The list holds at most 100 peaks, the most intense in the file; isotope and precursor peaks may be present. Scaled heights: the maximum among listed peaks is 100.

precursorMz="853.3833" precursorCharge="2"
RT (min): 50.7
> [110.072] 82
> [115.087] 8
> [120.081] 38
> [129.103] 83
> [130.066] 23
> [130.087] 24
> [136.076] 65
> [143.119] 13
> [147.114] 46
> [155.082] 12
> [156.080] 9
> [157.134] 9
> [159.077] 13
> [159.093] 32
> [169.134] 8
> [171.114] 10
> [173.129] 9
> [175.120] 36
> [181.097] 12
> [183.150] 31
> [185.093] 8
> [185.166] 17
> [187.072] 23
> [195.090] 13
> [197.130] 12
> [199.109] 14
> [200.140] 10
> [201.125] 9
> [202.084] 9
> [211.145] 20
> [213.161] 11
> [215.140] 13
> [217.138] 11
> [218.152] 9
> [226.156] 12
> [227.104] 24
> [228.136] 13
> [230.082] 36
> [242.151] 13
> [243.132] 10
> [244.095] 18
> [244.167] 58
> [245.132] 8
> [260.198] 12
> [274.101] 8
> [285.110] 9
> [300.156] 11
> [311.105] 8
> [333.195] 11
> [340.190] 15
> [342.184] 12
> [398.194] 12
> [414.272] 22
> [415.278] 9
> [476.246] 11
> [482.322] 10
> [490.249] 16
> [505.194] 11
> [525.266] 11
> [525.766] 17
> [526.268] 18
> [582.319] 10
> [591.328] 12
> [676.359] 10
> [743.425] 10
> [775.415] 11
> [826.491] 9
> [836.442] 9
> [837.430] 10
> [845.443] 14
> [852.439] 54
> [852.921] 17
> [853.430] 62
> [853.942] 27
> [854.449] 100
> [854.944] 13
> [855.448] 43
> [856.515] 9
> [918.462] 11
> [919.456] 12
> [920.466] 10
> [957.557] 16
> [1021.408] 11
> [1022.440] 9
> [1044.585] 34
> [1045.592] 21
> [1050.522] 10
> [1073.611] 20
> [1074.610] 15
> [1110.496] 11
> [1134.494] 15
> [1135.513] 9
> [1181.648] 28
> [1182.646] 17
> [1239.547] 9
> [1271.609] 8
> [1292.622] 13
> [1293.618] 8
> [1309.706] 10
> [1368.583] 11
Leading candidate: DALNSALDEEMSADPK (prob. 0.90)
Modifications: none
Error: +0.5 ppm
Backbone bonds with an ion: 5 of 15
Neutral mass: 1704.752 Da
Order taken from the database: D1-A2, N4-A6, L7-D14
Fragment annotation:
  129.10 y1-H2O
  130.09 y1-NH3
  147.11 y1
  159.08 a2
  187.07 b2
  226.16 y2-H2O
  244.17 y2
  300.16 b3
  1134.49 y10

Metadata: Protein digestion was performed with trypsin. The technique used to fragment the peptides was HCD.